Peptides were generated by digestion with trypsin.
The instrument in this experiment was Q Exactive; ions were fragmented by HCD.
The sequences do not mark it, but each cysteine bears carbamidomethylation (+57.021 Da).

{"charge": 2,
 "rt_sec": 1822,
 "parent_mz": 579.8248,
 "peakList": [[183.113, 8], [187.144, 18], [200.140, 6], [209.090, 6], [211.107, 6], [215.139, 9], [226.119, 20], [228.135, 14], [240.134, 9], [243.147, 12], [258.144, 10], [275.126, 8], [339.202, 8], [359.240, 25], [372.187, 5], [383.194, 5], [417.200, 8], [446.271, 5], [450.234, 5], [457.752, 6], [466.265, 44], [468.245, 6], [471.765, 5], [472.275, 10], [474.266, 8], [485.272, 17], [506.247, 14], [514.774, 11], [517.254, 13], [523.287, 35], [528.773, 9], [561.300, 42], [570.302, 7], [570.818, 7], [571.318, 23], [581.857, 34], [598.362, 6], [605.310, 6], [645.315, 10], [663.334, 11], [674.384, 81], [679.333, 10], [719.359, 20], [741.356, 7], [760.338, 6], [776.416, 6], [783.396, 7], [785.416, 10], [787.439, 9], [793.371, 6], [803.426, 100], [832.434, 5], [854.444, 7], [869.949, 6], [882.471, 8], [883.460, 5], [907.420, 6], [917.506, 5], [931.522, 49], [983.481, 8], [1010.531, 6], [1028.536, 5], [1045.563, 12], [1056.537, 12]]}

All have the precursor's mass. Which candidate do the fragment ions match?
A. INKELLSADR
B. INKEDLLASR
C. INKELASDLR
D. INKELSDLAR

(D)
b and y ions matched: 10 for A, 9 for B, 10 for C and 12 for D.

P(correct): 99%
Assignments: 200.140 (a2) | 211.107 (b2-17) | 228.135 (b2) | 240.134 (int KE-18) | 243.147 (int NK) | 258.144 (int KE) | 339.202 (b3-17) | 359.240 (y3) | 372.187 (int NKE) | 457.752 (y8-17^2+) | 466.265 (y8^2+) | 468.245 (b4-17) | 474.266 (y4) | 485.272 (b4) | 514.774 (y9-17^2+) | 523.287 (y9^2+) | 561.300 (y5) | 570.818 (parent-18^2+) | 571.318 (parent-17^2+) | 598.362 (b5) | 674.384 (y6) | 783.396 (b7-17) | 785.416 (y7-18) | 803.426 (y7) | 931.522 (y8) | 1028.536 (y9-17) | 1045.563 (y9)